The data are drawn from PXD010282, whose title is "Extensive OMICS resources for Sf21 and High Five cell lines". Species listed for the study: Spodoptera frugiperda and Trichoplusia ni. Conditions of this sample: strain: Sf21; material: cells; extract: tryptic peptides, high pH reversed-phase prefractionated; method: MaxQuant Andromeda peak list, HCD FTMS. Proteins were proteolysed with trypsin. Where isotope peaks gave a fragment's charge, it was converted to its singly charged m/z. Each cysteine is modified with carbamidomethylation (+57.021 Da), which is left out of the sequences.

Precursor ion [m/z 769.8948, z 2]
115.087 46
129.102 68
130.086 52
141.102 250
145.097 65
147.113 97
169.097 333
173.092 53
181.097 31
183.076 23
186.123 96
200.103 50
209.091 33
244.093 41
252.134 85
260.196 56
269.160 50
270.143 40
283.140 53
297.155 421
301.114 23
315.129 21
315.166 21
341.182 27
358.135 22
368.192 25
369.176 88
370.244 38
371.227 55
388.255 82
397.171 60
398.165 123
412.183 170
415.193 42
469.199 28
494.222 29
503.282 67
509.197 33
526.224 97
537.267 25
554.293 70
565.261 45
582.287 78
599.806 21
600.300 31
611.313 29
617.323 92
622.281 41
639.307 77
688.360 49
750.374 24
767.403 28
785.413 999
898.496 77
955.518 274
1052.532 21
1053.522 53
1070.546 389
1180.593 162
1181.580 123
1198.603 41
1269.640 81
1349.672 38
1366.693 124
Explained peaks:
- 147.11: y1
- 260.20: y2
- 388.26: y3
- 503.28: y4
- 617.32: y5
- 688.36: y6
- 785.41: y7
- 898.50: y8
- 955.52: y9
- 1070.55: y10
- 1198.60: y11
- 599.81: y11 2+
- 1269.64: y12
- 1366.69: y13
- 173.09: b2
- 270.14: b3
- 341.18: b4
- 129.10: y1-H2O
- 130.09: y1-NH3
- 370.24: y3-H2O
- 371.23: y3-NH3
- 600.30: y5-NH3
- 767.40: y7-H2O
- 1052.53: y10-H2O
- 1053.52: y10-NH3
- 1180.59: y11-H2O
- 1181.58: y11-NH3
- 1349.67: y13-NH3
- 252.13: b3-H2O
- 145.10: a2
- 141.10: internal PA-CO
- 169.10: internal PA
- 200.10: internal AQ
- 244.09: internal QN[Deamidated]
- 283.14: internal PAN
- 297.16: internal PAQ
- 301.11: internal QN[Deamidated]G
- 315.13: internal AQN[Deamidated]
- 358.14: internal NDQ
- 398.17: internal PAND
- 412.18: internal PAQN[Deamidated]
- 526.22: internal PANDQ
- 582.29: internal PAQN[Deamidated]GL
- 639.31: internal PANDQL
Interpretation: ATPAQN[Deamidated]GLPANDQLK (99%)
Monoisotopic mass: 1537.7736 Da
Precursor error: +0.9 ppm
Bond coverage: 13 of 14
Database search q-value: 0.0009